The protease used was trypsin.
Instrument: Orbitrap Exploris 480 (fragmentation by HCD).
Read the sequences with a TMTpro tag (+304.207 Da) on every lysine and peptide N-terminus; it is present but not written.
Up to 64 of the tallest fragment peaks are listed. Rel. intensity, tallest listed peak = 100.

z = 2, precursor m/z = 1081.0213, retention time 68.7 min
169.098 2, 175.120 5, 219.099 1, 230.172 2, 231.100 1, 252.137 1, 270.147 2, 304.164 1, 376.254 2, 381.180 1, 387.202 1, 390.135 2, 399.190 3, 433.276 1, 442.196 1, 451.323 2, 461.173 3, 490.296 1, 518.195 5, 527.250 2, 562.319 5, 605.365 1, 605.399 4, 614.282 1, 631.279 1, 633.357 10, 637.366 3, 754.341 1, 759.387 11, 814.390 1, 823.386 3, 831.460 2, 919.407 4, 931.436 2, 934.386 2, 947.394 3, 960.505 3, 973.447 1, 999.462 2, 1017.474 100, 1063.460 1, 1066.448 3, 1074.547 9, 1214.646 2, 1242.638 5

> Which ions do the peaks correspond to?
219.099: y2+
376.254: b1+
433.276: b2+
562.319: b3+
605.365: a4+
633.357: b4+
831.460: b6+
919.407: y9+
960.505: b7+
1074.547: b8+
1214.646: a10+
1242.638: b10+

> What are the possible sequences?
1. AGEAPTENPAPATEQSSAE, 99%

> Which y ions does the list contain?
y2 and y9.

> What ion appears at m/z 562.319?
That peak, m/z 562.319, is b3+: the first 3 residues (AGE), charge 1+.

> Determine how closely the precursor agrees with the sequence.
From the calculated m/z, 1081.0144, an error of +6.3 ppm follows.